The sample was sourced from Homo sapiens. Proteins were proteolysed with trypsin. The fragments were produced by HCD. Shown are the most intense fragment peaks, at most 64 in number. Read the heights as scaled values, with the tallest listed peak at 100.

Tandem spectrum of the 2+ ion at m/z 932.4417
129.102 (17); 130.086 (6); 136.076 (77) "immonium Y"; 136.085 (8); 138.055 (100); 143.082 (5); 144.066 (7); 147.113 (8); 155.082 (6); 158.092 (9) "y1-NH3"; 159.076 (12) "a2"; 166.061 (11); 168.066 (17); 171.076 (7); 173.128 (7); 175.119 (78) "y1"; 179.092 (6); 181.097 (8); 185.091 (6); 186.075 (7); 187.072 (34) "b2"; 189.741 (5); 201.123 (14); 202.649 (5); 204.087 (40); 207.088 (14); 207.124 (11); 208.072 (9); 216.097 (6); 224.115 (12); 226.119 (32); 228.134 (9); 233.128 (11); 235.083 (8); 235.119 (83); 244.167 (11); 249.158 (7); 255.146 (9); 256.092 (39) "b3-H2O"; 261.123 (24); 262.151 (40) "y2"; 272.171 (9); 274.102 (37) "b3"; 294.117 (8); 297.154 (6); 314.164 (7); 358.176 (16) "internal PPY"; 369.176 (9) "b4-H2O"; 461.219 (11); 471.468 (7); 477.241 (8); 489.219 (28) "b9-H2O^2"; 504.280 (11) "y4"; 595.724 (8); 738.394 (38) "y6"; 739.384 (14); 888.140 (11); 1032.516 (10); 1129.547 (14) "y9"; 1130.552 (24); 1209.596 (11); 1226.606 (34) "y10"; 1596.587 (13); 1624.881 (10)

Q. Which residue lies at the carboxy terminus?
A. Arginine [R].

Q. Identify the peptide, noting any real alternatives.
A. DASLNHPPYMPHLESR
Confidence: high